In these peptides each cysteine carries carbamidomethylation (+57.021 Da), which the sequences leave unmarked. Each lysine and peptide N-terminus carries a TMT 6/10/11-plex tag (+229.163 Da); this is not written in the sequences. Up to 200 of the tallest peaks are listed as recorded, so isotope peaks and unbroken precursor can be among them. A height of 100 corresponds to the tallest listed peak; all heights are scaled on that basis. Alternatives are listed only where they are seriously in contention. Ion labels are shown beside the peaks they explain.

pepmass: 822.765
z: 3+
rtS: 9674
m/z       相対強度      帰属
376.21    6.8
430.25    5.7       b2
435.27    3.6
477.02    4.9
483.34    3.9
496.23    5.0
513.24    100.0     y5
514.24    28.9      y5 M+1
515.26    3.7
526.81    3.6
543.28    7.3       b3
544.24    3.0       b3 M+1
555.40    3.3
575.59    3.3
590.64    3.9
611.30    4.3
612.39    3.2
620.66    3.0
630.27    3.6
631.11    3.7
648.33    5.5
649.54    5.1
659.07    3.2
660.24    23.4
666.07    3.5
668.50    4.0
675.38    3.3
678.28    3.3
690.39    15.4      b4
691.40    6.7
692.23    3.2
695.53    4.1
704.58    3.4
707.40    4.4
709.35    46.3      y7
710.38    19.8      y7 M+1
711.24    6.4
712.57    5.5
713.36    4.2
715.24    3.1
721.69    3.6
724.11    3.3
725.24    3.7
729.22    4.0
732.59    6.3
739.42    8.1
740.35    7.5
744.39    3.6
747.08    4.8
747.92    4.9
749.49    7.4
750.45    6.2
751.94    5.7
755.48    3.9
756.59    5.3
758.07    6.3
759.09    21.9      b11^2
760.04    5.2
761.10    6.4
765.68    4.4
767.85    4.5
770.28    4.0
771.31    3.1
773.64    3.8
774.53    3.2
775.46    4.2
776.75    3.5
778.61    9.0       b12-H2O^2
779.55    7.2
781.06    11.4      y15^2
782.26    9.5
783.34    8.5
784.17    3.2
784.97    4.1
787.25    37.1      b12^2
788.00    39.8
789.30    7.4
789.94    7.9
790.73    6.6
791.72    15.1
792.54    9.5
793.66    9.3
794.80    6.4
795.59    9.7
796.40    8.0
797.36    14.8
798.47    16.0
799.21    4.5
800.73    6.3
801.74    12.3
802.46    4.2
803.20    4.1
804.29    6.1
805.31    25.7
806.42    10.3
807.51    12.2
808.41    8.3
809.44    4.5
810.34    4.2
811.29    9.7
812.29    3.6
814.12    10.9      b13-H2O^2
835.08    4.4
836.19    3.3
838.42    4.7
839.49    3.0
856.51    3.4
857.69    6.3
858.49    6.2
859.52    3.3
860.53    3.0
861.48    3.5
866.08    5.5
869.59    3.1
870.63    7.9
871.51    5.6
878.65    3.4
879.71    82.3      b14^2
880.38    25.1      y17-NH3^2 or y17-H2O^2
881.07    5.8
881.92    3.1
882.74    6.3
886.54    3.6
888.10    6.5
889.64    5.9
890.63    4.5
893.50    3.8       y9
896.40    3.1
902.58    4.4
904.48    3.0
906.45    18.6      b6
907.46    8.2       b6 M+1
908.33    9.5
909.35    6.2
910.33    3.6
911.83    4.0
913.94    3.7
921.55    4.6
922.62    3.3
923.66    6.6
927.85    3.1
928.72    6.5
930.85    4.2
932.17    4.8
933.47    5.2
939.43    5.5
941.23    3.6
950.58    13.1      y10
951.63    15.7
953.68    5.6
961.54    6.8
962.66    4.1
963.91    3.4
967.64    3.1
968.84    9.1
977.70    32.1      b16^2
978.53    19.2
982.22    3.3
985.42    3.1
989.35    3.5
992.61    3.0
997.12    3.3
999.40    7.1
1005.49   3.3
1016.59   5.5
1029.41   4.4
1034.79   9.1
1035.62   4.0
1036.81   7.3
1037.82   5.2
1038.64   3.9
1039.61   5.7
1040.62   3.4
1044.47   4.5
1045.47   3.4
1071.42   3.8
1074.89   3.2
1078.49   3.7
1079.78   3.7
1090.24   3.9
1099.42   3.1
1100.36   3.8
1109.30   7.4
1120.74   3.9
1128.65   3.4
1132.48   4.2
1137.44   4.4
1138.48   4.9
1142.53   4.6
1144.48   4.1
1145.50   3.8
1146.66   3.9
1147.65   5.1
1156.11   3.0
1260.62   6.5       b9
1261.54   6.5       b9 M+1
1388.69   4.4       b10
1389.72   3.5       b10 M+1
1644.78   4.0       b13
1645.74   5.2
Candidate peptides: {"AELFESPQEQQGALPVPGPSR": "good, 90%"}
Mods: only the fixed ones
Formula: C106[13C]4H173N28[15N]O35
Monoisotopic mass: 2465.2753 Da
Share of listed intensity explained: 34%
Source protein: DENN domain-containing protein 4B (Dennd4b, Q3U1Y4)
Residues: 711-731
Taxon: Mus musculus
Observed mass: 2465.273 Da
Stretches of unproven order: A1-E2, E5-S6, P7-E9, P15-V16, P17-R21

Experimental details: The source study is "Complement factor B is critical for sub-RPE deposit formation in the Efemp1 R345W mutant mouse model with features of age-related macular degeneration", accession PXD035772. Organism(s): Mus musculus. Digestion of the proteins employed trypsin. Spectra were acquired by CID fragmentation; the instrument was Orbitrap Fusion Lumos. Fragment m/z values are accurate only to about 0.5.